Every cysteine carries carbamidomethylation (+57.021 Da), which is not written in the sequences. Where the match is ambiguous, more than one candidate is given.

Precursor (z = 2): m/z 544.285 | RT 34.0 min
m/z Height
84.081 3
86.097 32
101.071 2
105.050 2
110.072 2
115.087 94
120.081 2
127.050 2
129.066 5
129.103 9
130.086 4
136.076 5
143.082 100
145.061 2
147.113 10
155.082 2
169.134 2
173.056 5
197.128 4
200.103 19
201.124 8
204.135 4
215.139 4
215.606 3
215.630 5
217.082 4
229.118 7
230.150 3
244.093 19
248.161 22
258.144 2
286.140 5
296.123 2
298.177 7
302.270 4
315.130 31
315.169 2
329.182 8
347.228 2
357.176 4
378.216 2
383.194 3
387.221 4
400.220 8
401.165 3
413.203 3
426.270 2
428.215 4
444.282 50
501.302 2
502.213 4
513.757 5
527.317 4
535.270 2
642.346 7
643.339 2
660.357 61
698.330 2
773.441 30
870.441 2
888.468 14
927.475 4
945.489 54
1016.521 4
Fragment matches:
ion	m/z
y1	147.11
y2	248.16
y3	347.23
y4	444.28
y6	660.36
y7	773.44
y7++	387.22
y8	888.47
y9	945.49
y10	1016.52
b2	143.08
b3	200.10
b4	315.13
b5	428.22
y1-H2O	129.10
y1-NH3	130.09
y2-H2O	230.15
y4-H2O	426.27
y5-H2O	527.32
y6-H2O	642.35
y7-H2O++	378.22
y9-H2O	927.48
a2	115.09
a5	400.22
internal AG-CO	101.07
internal AG	129.07
internal GD-CO	145.06
internal PV-CO	169.13
internal GD	173.06
internal PV	197.13
internal VT	201.12
internal DT	217.08
internal DI	229.12
internal AGD	244.09
internal GDI	286.14
internal TPV	298.18
internal AGDI	357.18
internal GDID	401.17
internal DTPV	413.20
imm. K-NH3	84.08
imm. L/I	86.10
Likeliest peptide: AAGDIDTPVTK
Conf.: 0.99
Not ruled out: n/a
Monoisotopic mass: 1086.5557 Da
Intensity explained: 90%
Cleavages seen: 9 of 10
From protein: Mannitol 1-phosphate dehydrogenase (MPDH1, D7FMJ8)
Location: 131-141
Organism: Ectocarpus siliculosus
Observed mass: 1086.555 Da
Order not fixed by the main ion series: D6-T7

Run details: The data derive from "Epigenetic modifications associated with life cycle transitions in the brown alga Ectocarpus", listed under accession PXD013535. This sample is of Ectocarpus siliculosus origin. Sample details: strain: Ec32; material: histones from isolated nuclei; extract: acid-extracted histones, SDS-PAGE gel band, protease digest. Digest: trypsin. Run on Q Exactive HF-X, fragmented with HCD.